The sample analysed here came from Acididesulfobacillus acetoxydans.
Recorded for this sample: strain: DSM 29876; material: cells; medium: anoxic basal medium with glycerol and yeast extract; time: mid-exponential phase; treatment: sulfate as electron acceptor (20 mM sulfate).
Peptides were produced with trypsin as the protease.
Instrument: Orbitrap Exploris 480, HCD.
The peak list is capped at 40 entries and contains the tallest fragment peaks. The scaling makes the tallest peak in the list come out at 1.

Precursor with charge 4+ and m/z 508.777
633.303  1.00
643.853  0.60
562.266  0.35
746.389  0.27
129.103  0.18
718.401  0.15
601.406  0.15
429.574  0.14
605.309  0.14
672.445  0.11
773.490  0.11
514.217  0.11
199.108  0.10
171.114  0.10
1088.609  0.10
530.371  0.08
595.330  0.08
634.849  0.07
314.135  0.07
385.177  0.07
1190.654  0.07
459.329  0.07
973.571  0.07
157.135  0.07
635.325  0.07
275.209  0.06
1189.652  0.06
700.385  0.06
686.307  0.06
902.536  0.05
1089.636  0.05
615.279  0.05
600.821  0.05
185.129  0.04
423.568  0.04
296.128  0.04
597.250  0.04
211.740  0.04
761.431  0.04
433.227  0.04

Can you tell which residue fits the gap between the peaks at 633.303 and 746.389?
The gap comes to 113.086. The residue that fits is leucine or isoleucine (L/I), residue mass 113.084.

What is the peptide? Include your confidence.
RFEEALPTDAETAAAALKK
Est. probability: 99%
Close rivals: n/a

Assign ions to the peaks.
[(275.209, "y2"), (459.329, "y4"), (530.371, "y5"), (601.406, "y6"), (672.445, "y7"), (773.490, "y8"), (902.536, "y9"), (973.571, "y10"), (1088.609, "y11"), (1189.652, "y12"), (595.330, "y12^2"), (643.853, "y13^2"), (429.574, "y13^3"), (433.227, "b3"), (562.266, "b4"), (633.303, "b5"), (746.389, "b6"), (129.103, "y1-18"), (634.849, "y13-18^2"), (605.309, "a5"), (157.135, "int AL-28"), (171.114, "int PT-28"), (185.129, "int AL"), (199.108, "int PT"), (296.128, "int PTD-18"), (314.135, "int PTD"), (385.177, "int PTDA"), (514.217, "int PTDAE"), (1190.654, "y12+i")]

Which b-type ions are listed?
b3, b4, b5 and b6.

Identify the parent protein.
Small ribosomal subunit protein bS20 (rpsT, A0A8S0W616), residues 34 to 52.

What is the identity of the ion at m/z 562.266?
It is b4 at m/z 562.266: the first 4 residues (RFEE), charge 1+.

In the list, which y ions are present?
y2, y4, y5, y6, y7, y8, y9, y10, y11, y12 and y13.